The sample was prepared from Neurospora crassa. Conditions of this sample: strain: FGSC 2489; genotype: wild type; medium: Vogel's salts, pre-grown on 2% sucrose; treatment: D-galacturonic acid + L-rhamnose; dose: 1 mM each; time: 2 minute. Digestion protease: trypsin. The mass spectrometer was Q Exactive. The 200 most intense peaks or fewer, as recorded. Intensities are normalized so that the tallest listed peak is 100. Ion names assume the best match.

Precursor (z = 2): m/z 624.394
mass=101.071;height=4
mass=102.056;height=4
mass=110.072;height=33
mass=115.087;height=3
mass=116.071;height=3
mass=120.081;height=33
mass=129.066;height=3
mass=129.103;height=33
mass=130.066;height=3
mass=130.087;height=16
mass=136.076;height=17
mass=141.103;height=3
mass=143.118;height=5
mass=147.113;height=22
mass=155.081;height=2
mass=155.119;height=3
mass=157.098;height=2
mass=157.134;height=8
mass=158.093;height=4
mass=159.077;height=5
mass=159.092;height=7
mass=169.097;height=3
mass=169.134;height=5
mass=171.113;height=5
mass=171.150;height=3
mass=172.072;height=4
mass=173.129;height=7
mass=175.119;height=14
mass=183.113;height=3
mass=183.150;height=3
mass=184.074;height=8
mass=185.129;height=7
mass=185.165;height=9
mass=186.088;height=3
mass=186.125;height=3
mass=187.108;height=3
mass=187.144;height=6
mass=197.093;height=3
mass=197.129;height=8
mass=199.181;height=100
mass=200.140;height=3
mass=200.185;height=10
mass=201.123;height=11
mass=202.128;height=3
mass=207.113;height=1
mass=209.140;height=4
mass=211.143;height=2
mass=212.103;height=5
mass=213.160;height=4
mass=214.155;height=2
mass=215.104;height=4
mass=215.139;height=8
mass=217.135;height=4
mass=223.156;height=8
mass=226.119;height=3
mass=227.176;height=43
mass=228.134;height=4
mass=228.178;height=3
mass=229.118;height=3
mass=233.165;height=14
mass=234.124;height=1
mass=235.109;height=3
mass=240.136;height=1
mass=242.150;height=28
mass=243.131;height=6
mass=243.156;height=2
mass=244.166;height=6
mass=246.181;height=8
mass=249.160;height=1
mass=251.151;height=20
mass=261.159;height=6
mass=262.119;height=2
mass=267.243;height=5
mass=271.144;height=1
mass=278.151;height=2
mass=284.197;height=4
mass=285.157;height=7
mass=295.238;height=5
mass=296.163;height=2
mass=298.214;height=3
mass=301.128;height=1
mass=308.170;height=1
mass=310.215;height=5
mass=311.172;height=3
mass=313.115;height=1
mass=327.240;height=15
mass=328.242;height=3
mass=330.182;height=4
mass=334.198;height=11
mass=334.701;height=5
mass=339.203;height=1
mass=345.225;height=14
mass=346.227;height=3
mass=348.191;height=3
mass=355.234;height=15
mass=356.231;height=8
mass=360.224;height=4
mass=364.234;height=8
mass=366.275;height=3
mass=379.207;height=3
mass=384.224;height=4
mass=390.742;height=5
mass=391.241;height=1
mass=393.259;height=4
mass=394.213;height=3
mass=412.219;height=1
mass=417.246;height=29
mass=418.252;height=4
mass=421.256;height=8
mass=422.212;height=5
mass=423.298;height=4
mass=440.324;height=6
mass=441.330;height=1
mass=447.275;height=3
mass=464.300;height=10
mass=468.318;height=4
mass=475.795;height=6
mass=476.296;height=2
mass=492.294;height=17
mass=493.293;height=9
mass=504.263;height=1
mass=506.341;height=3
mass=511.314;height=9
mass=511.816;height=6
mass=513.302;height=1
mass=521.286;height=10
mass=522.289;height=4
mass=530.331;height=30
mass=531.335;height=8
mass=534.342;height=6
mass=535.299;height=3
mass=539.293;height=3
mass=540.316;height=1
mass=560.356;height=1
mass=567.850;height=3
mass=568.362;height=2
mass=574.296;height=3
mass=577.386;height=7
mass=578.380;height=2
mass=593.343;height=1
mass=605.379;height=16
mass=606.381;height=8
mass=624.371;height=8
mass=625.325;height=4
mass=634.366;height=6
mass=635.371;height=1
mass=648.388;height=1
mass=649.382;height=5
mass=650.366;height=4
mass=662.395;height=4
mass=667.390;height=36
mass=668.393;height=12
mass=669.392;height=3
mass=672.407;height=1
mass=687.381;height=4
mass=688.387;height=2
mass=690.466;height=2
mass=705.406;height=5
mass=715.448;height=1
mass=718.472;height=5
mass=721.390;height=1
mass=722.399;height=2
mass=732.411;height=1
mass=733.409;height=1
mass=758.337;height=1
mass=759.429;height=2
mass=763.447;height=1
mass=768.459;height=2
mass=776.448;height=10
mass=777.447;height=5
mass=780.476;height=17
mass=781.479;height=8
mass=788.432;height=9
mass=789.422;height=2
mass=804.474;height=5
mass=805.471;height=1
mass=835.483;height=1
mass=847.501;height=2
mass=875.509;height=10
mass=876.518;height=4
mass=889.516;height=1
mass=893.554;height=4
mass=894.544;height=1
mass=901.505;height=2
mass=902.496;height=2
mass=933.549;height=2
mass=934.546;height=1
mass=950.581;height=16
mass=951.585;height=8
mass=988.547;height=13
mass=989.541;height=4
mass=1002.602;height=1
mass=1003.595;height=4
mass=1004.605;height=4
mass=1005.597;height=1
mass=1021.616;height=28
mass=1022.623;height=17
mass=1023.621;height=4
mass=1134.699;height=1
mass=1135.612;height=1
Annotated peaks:
y1 +K	147.113
y2 +V	246.181
y3 +N	360.224
y4 +G	417.246
y5 +L	530.331
y6 +H	667.390
y6^2+	334.198
y7 +L	780.476
y7^2+	390.742
y8 +L	893.554
y9 +G	950.581
y9^2+	475.795
y10 +A	1021.616
y10^2+	511.314
y11 +L	1134.699
y11^2+	567.850
b2 +LL	227.176
b3 +A	298.214
b4 +G	355.234
b5 +L	468.318
b10	1002.602
y1-18	129.103
y1-17	130.087
y5-17	513.302
y6-17	650.366
y7-17	763.447
y9-17	933.549
a2	199.181
a4	327.240
a5	440.324
AG-28 internal	101.071
AG internal	129.066
GL-28 internal	143.118
LA-28 internal	157.134
GL internal	171.113
GN internal	172.072
LA internal	185.129
LH-28 internal	223.156
LAG internal	242.150
LH internal	251.151
GLL internal	284.197
LGN internal	285.157
HLG internal	308.170
LLH internal	364.234
LGNV internal	384.224
GLLH internal	421.256
HLGN internal	422.212
imm H	110.072
a2 isotope	200.185
b2 isotope	228.178
LAG internal isotope	243.156
a4 isotope	328.242
y6^2+ isotope	334.701
y7^2+ isotope	391.241
y4 isotope	418.252
a5 isotope	441.330
y9^2+ isotope	476.296
y10^2+ isotope	511.816
y5 isotope	531.335
y6 isotope	668.393
y6 2nd isotope	669.392
y7 isotope	781.479
y9-17 isotope	934.546
y9 isotope	951.585
y10 isotope	1022.623
y10 2nd isotope	1023.621
Candidates, best first:
#1 LLAGLLHLGNVK 99%
Mods: none; Calculated mass: 1246.7761 Da; Intensity explained: 55%; Protein: Myosin-2 (NCU01440, V5INB2); Position in protein: 345-356; Taxon: Neurospora crassa; Measured neutral mass: 1246.773 Da